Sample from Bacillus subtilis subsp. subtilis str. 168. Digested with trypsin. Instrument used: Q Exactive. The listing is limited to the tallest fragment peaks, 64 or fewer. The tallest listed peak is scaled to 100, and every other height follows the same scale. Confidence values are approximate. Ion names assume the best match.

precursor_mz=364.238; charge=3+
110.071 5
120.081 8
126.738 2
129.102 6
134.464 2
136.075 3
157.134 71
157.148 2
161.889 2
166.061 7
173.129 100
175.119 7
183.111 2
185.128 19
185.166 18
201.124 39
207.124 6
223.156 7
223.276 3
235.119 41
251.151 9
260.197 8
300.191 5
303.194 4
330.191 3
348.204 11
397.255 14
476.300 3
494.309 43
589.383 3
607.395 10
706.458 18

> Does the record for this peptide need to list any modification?
No modification to report.

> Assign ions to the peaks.
260.20: y2 +LK, 397.26: y3 +H, 494.31: y4 +P, 607.40: y5 +L, 706.46: y6 +V, 185.13: b2 +AL, 129.10: y1-H2O, 476.30: y4-H2O, 157.13: a2, 300.19: internal SLV, 348.20: internal LPH, 110.07: imm(H)

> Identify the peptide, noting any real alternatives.
ALSLVLPHLK (confident, 99%)

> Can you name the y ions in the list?
y2, y3, y4, y5 and y6.

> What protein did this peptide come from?
Glyceraldehyde-3-phosphate dehydrogenase 2 (gapB, O34425), residues 215 to 224.

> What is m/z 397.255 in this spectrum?
mz=397.255; ion=y3; description=the last 3 residues (HLK), charge 1+

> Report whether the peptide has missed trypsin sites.
Missed sites: 0.